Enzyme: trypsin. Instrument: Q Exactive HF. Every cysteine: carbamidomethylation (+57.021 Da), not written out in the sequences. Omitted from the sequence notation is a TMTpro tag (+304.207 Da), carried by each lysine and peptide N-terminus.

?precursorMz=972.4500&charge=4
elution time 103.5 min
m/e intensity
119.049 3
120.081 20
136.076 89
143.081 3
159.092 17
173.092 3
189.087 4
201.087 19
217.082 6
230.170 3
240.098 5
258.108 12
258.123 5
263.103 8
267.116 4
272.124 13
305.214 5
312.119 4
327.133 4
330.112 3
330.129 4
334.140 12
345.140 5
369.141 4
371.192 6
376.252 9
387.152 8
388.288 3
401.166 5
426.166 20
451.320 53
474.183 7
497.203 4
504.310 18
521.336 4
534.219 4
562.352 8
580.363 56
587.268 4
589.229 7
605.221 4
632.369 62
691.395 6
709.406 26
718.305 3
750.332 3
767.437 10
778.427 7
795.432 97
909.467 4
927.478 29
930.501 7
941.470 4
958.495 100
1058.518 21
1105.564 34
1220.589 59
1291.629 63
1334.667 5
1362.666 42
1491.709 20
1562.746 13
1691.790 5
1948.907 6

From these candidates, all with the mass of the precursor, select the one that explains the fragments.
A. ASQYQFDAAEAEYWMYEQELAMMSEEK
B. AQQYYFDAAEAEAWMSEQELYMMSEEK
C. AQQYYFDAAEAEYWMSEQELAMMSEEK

Choice B, AQQYYFDAAEAEAWMSEQELYMMSEEK. Tally of matched b and y ions: 6 for A, 19 for B and 17 for C.

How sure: 0.99
Peak labels: 120.081 (immonium F) | 136.076 (immonium Y) | 143.081 (internal-AA) | 159.092 (immonium W) | 173.092 (internal-AE-CO) | 189.087 (internal-SE-CO) | 201.087 (internal-AE) | 217.082 (internal-SE) | 240.098 (internal-EQ-H2O) | 258.108 (internal-EQ) | 258.123 (internal-AW) | 263.103 (internal-FD) | 272.124 (internal-AAE) | 305.214 (whole tag) | 312.119 (internal-EAE-H2O) | 327.133 (internal-YY) | 330.129 (internal-EAE) | 334.140 (internal-FDA) | 345.140 (internal-SEQ) | 369.141 (internal-EQE-H2O) | 371.192 (internal-QEL) | 376.252 (b1) | 387.152 (internal-EQE) | 401.166 (internal-AEAE) | 426.166 (internal-YFD) | 451.320 (y1) | 474.183 (internal-SEQE) | 497.203 (internal-YFDA) | 504.310 (b2) | 562.352 (y2-H2O) | 580.363 (y2) | 589.229 (internal-YYFD) | 632.369 (b3) | 691.395 (y3-H2O) | 709.406 (y3) | 767.437 (a4) | 778.427 (y4-H2O) | 795.432 (b4) | 909.467 (y5-H2O) | 927.478 (y5) | 930.501 (a5) | 941.470 (b5-NH3) | 958.495 (b5) | 1058.518 (y6) | 1105.564 (b6) | 1220.589 (b7) | 1291.629 (b8) | 1334.667 (y8) | 1362.666 (b9) | 1491.709 (b10) | 1562.746 (b11) | 1691.790 (b12) | 1948.907 (b14)